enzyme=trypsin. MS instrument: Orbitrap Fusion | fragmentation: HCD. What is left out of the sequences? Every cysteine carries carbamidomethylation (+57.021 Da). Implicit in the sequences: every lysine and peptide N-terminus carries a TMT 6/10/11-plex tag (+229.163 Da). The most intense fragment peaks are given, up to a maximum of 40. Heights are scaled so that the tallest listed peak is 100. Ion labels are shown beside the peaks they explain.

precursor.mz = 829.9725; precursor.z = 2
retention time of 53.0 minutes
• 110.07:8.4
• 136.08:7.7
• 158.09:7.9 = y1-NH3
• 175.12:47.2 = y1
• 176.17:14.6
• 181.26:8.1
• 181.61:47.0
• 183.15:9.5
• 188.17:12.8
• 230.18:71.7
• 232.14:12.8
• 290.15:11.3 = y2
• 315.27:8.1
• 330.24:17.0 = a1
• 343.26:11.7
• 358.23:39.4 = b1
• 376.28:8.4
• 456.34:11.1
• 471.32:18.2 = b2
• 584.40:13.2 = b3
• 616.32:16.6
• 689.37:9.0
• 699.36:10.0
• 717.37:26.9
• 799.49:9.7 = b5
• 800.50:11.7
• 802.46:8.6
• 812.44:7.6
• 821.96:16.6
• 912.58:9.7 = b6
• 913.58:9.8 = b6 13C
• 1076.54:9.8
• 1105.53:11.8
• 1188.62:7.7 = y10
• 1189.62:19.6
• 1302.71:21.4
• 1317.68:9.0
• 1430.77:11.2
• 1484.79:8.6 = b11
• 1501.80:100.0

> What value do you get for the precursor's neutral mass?
The calculation (m/z − 1.00728) × 2 returns 1657.930 Da.

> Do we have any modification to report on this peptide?
No reportable modification.

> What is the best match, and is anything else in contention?
QILTNIIQSEDR
Probability: 99%

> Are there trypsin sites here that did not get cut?
No site was missed.

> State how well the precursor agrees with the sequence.
The calculated value is m/z 829.9674, and the resulting error is +6.2 ppm.

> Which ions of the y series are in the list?
y1, y2 and y10.

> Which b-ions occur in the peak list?
b1, b2, b3, b5, b6 and b11.